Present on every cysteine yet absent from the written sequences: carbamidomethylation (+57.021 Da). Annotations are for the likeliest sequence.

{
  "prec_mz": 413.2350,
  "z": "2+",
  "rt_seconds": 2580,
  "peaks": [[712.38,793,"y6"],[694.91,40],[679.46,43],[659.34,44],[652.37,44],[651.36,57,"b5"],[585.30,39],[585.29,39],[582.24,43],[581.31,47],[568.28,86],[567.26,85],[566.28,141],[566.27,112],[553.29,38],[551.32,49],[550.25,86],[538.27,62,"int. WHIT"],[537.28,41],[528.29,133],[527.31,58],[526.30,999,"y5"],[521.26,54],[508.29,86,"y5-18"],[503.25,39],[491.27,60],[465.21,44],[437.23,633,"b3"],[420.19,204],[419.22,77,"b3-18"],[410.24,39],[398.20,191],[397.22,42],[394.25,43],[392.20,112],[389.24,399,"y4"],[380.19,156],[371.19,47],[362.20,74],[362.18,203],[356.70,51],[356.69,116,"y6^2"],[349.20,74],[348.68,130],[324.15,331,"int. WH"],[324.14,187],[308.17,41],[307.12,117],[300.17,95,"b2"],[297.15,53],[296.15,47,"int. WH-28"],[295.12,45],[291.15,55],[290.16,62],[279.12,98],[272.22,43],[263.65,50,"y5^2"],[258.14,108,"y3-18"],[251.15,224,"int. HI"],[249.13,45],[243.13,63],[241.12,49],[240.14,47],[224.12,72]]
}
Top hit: LWHITGV (prob. 60%)
Measured neutral mass: 824.455 Da

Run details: The sample analysed here came from Flavobacterium johnsoniae. Digestion protease: trypsin. Instrument: timsTOF Pro.